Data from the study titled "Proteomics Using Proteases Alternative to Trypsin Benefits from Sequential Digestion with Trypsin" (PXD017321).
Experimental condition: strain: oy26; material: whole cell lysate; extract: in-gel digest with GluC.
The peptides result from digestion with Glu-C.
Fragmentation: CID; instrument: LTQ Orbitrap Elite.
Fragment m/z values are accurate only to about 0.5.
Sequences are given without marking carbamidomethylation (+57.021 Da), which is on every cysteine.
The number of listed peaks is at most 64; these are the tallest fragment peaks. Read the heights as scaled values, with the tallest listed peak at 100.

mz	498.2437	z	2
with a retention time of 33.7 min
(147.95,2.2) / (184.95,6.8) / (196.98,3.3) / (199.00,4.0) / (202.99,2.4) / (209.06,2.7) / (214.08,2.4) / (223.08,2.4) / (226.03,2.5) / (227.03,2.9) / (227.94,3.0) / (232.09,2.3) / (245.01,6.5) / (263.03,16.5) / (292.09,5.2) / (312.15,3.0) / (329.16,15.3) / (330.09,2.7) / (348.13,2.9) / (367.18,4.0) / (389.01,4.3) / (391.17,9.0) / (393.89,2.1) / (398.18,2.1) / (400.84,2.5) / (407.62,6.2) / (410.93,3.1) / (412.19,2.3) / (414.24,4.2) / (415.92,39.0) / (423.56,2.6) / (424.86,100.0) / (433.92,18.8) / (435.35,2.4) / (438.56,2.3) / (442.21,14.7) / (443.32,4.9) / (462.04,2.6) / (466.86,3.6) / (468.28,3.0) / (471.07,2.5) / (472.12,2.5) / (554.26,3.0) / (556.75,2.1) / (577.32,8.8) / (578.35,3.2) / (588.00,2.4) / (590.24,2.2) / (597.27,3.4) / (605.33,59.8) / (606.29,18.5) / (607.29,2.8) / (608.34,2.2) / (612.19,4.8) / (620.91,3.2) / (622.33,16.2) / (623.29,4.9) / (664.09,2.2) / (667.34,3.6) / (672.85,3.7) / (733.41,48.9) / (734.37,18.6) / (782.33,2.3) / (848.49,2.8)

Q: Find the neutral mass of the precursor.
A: 994.473 Da. Working: subtract the proton mass 1.00728 from the m/z, then multiply by 2.

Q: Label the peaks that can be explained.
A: b2 214.08; y2 263.03; b3-NH3 312.15; b3 329.16; y3 391.17; a4 414.24; b7-H2O²⁺ 415.92; b7²⁺ 424.86; b4 442.21; b4+i 443.32; y4 554.26; a5 577.32; b5 605.33; b5+i 606.29; y5 667.34; b6 733.41; b6+i 734.37; y6 782.33; b7 848.49

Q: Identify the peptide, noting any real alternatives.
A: GRDIYKDE, firm

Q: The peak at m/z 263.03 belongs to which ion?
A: The ion y2 accounts for m/z 263.03: the last 2 residues (DE), charge 1+.

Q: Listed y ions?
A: y2, y3, y4, y5 and y6.

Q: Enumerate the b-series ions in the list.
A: b2, b3, b4, b5, b6 and b7.

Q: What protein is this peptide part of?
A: Large ribosomal subunit protein uL6A (rpl901, Q10232), residues 2 to 9; number of other genes with the same peptide: 1.